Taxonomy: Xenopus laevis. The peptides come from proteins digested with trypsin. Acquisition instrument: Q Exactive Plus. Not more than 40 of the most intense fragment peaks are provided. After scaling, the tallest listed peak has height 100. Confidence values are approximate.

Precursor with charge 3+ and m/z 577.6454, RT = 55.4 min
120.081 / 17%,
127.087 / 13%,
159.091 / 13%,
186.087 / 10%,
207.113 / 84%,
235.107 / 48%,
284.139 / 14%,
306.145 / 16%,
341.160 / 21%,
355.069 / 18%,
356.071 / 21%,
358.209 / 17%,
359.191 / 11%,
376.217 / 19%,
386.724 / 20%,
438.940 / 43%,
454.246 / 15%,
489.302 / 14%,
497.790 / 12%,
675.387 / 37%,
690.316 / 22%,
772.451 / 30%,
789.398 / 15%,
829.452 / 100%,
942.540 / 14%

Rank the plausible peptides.
  SFAAQANVIGPWIQTK | confident, 99%

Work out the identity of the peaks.
120.081 [imm F], 159.091 [imm W], 186.087 [internal AN], 207.113 [a2], 235.107 [b2], 284.139 [internal PW], 306.145 [b3], 341.160 [internal GPW], 358.209 [y3-18], 359.191 [y3-17], 376.217 [y3], 386.724 [y6(2+)], 454.246 [internal IGPW], 489.302 [y4], 675.387 [y5], 690.316 [b7], 789.398 [b8], 829.452 [y7], 942.540 [y8]

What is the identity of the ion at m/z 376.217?
m/z 376.217, ion y3, the last 3 residues (QTK), charge 1+.